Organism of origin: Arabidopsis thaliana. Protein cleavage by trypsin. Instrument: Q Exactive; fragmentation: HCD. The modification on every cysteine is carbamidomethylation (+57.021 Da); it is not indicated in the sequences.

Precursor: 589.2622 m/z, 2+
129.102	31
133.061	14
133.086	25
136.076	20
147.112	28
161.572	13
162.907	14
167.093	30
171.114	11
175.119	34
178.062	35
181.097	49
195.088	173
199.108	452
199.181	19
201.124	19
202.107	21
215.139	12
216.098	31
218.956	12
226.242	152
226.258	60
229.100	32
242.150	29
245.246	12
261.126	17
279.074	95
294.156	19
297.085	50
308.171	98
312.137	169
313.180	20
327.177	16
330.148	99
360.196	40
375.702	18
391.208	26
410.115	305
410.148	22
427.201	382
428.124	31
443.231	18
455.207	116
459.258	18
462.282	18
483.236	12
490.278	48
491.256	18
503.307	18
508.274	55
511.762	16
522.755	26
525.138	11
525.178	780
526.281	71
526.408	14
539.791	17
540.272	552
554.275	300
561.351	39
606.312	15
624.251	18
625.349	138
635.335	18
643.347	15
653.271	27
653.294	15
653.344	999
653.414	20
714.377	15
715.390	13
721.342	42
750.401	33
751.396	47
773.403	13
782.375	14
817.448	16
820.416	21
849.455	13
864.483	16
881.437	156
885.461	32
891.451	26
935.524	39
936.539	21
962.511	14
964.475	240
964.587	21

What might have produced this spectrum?
GHLM(ox)VVPMT(ph)P
ID confidence: almost certain

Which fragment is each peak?
b6 653.34 | y4 525.18 | prec-H3PO4++ 540.27 | y2-H3PO4 199.11 | y4-H3PO4 427.20 | y3-H2O 410.12 | b5 554.28 | b9-H3PO4 964.48 | b2 195.09 | b8 881.44 | a6 625.35 | b4 455.21 | y3-H3PO4 330.15 | b3 308.17 | y2-H2O 279.07 | a5 526.28 | y2 297.09 | b5-CH4SO 490.28 | int. LM(ox)V 360.20 | b7 750.40 | int. PM 229.10 | y8-H3PO4 885.46 | y3 428.12 | a2 167.09 | b4-CH4SO 391.21 | b7++ 375.70 | int. M(ox)VVP 443.23 | b6-H2O 635.34 | y5 624.25 | int. LM(ox) 261.13 | b6++ 327.18 | y9-H3PO4++ 511.76

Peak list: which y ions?
y2, y3, y4 and y5.

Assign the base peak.
m/z: 653.344 | Ion: b6 | Description: the first 6 residues (GHLMVV), charge 1+

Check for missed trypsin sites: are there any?
Zero missed sites.